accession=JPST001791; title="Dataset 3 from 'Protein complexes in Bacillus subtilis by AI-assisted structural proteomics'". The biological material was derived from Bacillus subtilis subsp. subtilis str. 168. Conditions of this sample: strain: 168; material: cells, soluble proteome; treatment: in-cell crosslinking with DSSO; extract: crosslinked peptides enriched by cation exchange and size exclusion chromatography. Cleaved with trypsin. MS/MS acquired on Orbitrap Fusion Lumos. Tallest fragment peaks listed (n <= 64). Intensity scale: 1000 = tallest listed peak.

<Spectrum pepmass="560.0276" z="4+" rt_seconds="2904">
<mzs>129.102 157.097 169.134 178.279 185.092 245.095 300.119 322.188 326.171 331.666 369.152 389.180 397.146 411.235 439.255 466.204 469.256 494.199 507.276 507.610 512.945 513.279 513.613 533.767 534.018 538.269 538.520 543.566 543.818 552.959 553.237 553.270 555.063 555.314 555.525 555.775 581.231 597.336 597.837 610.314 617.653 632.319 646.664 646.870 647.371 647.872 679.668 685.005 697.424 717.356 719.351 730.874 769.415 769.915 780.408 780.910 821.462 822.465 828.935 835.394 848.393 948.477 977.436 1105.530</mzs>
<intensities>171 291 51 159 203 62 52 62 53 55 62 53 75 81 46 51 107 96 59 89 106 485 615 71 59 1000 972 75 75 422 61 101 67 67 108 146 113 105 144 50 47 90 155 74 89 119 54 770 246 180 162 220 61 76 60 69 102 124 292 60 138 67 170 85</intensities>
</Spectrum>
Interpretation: SPDSGHPVELIKEESYFFR
P(correct): 99%
Modified residues: none
Molecular formula: C102H149N25O32
Observed mass: 2236.081 Da
Stretches of unproven order: G5-H6, E9-I11, F18-R19
Peak assignments:
a2 157.097
b2 185.092
b3 300.119
y2 322.188
int(PVE) 326.171
b8(2+) 389.180
int(DSGH) 397.146
int(PVEL) 439.255
y3 469.256
int(PDSGH) 494.199
y18(4+) 538.269
y18(4+)+i 538.520
y13(3+) 552.959
a6 553.237
y8(2+) 553.270
parent-H2O(4+) 555.525
parent-NH3(4+) 555.775
b6 581.231
y15(3+) 617.653
y4 632.319
y16(3+) 646.664
y17(3+) 685.005
y18(3+) 717.356
y5 719.351
y11(2+) 730.874
y12(2+) 780.408
y12(2+)+i 780.910
y13(2+) 828.935
y6 848.393
y7 977.436
y8 1105.530